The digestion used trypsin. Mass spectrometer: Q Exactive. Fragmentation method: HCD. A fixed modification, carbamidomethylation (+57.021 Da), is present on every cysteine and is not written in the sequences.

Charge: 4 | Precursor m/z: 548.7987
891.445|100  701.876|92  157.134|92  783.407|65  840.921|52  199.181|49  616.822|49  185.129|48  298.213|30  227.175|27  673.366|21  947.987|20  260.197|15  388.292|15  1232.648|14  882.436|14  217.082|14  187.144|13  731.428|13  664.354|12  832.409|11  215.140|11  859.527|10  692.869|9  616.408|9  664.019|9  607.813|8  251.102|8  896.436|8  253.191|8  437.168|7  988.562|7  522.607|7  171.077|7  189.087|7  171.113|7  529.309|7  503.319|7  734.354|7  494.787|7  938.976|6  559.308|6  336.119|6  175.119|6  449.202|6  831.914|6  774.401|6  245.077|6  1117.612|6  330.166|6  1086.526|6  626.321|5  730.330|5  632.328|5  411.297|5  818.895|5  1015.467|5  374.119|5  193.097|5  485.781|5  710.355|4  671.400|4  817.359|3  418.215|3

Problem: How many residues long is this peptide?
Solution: Residue count: 19.

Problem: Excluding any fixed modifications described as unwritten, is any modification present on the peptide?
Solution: No, none to report.

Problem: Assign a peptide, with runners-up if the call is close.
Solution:
* ALILTDYGIDEEKDIDKLK: very strong

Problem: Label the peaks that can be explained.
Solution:
- y2, 260.197
- y3, 388.292
- y4, 503.319
- y5, 616.408
- y6, 731.428
- y7, 859.527
- y8, 988.562
- y8^2, 494.787
- y9, 1117.612
- y9^2, 559.308
- y10, 1232.648
- y10^2, 616.822
- y11^2, 673.366
- y12^2, 701.876
- y13^2, 783.407
- y13^3, 522.607
- y14^2, 840.921
- y15^2, 891.445
- y16^2, 947.987
- y16^3, 632.328
- b2, 185.129
- b3, 298.213
- b4, 411.297
- y8-H2O^2, 485.781
- y10-H2O^2, 607.813
- y11-H2O^2, 664.354
- y12-H2O^2, 692.869
- y13-H2O^2, 774.401
- y14-H2O^2, 831.914
- y14-NH3^2, 832.409
- y15-H2O^2, 882.436
- y16-H2O^2, 938.976
- a2, 157.134
- internal GI, 171.113
- internal LT-CO, 187.144
- internal TD-CO, 189.087
- internal LI-CO, 199.181
- internal LT, 215.140
- internal TD, 217.082
- internal LI, 227.175
- internal DE, 245.077
- internal LTD, 330.166
- internal DYG, 336.119
- internal DEE, 374.119
- internal TDYG, 437.168
- internal DYGI, 449.202